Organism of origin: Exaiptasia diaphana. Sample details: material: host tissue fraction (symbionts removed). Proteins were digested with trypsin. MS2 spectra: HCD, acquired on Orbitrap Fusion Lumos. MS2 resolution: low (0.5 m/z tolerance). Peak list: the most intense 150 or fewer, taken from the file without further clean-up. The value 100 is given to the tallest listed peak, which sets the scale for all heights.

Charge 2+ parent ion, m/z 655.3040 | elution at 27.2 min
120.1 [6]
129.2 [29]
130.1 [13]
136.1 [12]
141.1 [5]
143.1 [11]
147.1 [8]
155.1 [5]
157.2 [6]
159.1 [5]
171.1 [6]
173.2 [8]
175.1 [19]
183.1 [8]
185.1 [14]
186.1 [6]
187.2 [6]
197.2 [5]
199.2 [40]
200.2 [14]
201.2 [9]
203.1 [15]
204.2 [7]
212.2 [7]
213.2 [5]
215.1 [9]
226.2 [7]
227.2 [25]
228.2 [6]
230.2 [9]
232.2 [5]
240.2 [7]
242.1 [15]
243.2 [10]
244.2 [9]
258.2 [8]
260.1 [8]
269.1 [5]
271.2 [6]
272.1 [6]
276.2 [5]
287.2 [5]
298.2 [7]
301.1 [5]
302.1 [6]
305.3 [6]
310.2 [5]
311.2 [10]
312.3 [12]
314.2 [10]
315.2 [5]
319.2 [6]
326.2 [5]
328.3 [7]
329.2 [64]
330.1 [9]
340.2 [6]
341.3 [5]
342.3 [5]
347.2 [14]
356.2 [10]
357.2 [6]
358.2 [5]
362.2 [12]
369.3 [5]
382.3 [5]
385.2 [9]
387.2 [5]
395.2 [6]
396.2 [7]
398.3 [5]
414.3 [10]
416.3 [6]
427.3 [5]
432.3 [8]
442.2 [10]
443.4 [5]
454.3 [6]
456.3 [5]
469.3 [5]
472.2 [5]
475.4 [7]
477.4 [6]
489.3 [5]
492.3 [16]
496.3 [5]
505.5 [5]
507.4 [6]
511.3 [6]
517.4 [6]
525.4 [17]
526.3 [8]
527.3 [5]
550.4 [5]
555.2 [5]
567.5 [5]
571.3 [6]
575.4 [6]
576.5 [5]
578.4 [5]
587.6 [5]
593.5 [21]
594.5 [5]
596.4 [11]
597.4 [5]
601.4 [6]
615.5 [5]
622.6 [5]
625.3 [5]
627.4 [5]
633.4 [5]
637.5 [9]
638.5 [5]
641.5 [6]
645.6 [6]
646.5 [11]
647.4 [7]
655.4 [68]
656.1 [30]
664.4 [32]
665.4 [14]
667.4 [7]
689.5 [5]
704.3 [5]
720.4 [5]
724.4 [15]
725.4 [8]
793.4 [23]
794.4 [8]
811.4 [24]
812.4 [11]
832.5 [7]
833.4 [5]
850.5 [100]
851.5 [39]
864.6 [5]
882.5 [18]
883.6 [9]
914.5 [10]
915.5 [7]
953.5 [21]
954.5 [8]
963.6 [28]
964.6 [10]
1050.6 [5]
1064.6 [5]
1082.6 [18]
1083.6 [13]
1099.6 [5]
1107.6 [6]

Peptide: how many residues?
13 amino acid residues.

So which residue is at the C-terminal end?
Arginine, i.e. R.

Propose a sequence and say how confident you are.
DSGSIGEATYPGR (high, 99%)

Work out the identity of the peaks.
Y immonium = 136.1 | y1-H2O = 157.2 | a2 or y1 = 175.1 | b2-H2O = 185.1 | b2 = 203.1 | y2-NH3 = 215.1 | b3-H2O = 242.1 | b3 = 260.1 | y3-H2O = 311.2 | y3-NH3 = 312.3 | a4 = 319.2 | y3 = 329.2 | b4 = 347.2 | a5 = 432.3 | b5-H2O = 442.2 | y4 = 492.3 | y5-H2O = 575.4 | y5 = 593.5 | y5 M+1 = 594.5 | y6 = 664.4 | y6 M+1 = 665.4 | y7 = 793.4 | y7 M+1 = 794.4 | y8-H2O = 832.5 | y8 = 850.5 | y8 M+1 = 851.5 | y9 = 963.6 | y9 M+1 = 964.6 | y10 = 1050.6 | y11 = 1107.6

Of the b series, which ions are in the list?
b2, b3 and b4.

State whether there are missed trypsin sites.
None were missed.

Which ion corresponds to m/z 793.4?
m/z 793.4 corresponds to y7, i.e. the last 7 residues (EATYPGR), charge 1+.